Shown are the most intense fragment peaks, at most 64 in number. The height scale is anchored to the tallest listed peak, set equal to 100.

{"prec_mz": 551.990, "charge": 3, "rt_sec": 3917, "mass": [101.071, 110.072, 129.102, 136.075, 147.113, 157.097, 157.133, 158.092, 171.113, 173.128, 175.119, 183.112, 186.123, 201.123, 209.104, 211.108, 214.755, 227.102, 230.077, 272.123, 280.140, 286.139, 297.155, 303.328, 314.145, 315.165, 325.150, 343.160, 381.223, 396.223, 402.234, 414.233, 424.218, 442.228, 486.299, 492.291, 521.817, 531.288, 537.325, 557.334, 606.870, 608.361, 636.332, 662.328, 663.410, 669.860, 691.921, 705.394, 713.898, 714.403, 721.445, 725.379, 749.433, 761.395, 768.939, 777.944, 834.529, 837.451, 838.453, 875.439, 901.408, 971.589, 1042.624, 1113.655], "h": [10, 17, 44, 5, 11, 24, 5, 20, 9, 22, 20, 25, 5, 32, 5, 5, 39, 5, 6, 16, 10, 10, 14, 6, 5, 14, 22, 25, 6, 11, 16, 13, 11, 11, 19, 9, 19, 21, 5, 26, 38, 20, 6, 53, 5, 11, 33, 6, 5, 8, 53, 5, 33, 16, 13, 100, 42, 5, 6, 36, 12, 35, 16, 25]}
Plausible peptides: {"VGDGLVAAHIIARPHK": "99%"}
Elemental formula: C74H124N24O19 | Intensity explained: 59% | Bond coverage: 14 of 15 | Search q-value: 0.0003
Fragment ions: 147.113 = y1, 381.223 = y3, 537.325 = y4, 608.361 = y5, 721.445 = y6, 834.529 = y7, 971.589 = y8, 486.299 = y8(2+), 1042.624 = y9, 521.817 = y9(2+), 1113.655 = y10, 557.334 = y10(2+), 606.870 = y11(2+), 663.410 = y12(2+), 691.921 = y13(2+), 749.433 = y14(2+), 777.944 = y15(2+), 157.097 = b2, 272.123 = b3, 442.228 = b5, 768.939 = y15-18(2+), 424.218 = b5-18, 129.102 = a2, 414.233 = a5, 171.113 = int. GL, 209.104 = int. AH, 230.077 = int. GDG, 280.140 = int. AAH, 286.139 = int. DGL, 343.160 = int. GDGL, 110.072 = immonium H

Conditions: Conditions of this sample: organism: microbial mat metagenome (Epsilon- and Gammaproteobacteria); material: filamentous microbial biofilm; setting: shallow-water marine gas vent, about 3 m depth; extract: total protein, Laemmli buffer and urea, in-gel trypsin digest; method: label-free nanoLC-MS/MS, C18, Q Exactive HF, data-dependent acquisition. enzyme=trypsin.